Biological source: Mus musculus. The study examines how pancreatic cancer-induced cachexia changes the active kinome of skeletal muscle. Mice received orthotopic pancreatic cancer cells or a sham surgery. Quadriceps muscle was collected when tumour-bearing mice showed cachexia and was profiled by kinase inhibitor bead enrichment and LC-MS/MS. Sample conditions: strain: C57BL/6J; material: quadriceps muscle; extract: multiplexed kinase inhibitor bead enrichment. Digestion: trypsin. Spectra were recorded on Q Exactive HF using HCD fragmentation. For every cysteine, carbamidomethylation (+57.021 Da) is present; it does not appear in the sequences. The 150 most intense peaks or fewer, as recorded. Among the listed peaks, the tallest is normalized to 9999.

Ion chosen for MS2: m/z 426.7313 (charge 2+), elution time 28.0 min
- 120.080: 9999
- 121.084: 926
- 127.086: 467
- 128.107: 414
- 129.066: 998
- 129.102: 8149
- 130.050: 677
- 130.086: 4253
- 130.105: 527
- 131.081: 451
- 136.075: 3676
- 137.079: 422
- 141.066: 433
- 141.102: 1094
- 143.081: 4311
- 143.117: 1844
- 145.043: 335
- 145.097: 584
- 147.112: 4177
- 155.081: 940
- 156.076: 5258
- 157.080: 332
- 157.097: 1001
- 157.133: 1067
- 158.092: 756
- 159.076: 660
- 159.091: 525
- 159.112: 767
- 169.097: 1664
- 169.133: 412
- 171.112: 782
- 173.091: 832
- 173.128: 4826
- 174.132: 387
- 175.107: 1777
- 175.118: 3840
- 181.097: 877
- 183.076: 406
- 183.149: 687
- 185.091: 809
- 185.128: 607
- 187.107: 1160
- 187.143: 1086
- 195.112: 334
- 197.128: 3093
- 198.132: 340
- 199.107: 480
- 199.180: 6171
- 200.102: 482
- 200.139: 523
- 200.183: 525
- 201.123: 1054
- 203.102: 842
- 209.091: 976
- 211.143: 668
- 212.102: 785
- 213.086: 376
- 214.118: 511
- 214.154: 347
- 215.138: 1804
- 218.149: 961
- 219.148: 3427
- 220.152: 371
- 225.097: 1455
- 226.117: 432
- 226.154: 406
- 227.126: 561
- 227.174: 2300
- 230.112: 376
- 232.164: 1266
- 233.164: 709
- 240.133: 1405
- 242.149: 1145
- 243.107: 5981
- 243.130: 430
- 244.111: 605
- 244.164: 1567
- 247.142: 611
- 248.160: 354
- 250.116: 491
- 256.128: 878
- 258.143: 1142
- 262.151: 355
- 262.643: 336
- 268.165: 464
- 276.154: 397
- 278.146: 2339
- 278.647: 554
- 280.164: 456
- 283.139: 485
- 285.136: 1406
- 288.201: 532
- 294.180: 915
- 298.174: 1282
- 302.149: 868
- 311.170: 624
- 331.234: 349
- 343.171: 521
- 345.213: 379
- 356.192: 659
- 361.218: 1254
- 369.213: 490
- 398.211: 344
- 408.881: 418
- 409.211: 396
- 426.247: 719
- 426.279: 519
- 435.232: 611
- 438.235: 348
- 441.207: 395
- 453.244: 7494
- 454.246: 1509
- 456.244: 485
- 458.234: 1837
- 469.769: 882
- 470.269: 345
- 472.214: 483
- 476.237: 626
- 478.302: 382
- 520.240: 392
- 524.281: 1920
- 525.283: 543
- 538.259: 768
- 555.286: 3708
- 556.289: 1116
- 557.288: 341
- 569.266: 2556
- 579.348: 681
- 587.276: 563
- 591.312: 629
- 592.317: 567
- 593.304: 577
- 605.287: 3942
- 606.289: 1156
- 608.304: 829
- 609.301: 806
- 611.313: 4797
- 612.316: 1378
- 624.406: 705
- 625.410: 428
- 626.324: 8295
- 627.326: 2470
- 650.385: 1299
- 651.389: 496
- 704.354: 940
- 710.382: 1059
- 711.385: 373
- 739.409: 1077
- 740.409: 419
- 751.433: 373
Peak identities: 156.076 [y1], 243.107 [y2], 356.192 [y3], 453.244 [y4], 227.126 [y4++], 524.281 [y5], 262.643 [y5++], 611.313 [y6], 710.382 [y7], 143.081 [b2], 242.149 [b3], 225.097 [y2-H2O], 435.232 [y4-H2O], 593.304 [y6-H2O], 311.170 [b4-H2O], 214.154 [a3], 240.133 [AVS-H2O internal], 256.128 [SAP internal], 258.143 [AVS internal], 280.164 [PLS-H2O internal], 298.174 [PLS internal], 369.213 [SAPL internal], 157.080 [y1 M+1], 244.111 [y2 M+1], 454.246 [y4 M+1], 525.283 [y5 M+1], 612.316 [y6 M+1], 711.385 [y7 M+1]
Ranked matches:
1. AAVSAPLSH	secure, 99%
Theoretical neutral mass: 851.4501 Da | Explained intensity: 24% | Bond coverage: 7 of 8 | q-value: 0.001 | Protein match: Histidine-rich calcium-binding protein (Hrc, Q9WVE4) | Residues: 588-596 | Species: Mus musculus | Cleavage: one end was not made by the enzyme